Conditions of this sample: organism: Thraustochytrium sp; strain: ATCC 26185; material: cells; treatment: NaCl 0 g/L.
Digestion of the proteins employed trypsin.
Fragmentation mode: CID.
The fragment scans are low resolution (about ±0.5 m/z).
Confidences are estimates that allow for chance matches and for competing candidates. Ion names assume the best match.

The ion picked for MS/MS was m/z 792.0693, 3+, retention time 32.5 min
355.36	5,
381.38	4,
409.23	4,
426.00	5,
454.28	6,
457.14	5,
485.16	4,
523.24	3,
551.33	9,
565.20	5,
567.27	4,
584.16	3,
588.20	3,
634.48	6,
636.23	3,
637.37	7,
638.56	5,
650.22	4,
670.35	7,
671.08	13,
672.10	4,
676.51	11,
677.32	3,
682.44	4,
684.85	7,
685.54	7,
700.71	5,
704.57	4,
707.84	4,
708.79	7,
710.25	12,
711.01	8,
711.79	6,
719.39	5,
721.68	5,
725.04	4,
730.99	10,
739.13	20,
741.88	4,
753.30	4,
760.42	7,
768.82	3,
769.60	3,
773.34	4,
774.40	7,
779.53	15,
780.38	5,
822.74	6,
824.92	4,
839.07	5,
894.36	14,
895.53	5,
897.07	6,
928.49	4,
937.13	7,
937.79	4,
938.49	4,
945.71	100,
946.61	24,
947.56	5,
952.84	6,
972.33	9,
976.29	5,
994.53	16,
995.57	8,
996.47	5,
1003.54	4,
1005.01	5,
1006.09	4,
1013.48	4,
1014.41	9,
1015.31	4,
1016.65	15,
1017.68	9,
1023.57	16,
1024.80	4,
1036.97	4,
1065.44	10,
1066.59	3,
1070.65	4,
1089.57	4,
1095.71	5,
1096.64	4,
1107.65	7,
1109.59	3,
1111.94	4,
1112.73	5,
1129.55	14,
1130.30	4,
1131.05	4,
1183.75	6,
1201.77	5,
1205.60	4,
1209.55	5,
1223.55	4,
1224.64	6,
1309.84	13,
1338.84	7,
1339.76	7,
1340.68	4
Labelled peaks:
y3 +YAR: 409.23
y5 +NN: 637.37
y7 +AA: 779.53
y8 +D: 894.36
y9 +E: 1023.57
y12 +TGK: 1309.84
y17^2+: 945.71
y18^2+ +H: 1014.41
y19^3+ +Y: 730.99
b12^2+ or y18^3+: 676.51
b19^2+ or b9: 1065.44
y7 iso1: 780.38
y8 iso1: 895.53
Proposed sequence: ALYHPEQIITGKEDAANNYAR
Est. probability: 0.99
Mods: none
Theoretical neutral mass: 2373.1713 Da
Matched intensity: 30%
Cleavages seen: 9 of 20
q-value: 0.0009
Measured neutral mass: 2373.186 Da
Residues whose order the peaks leave open: A1-L2, P5-I9, T10-K12, Y19-R21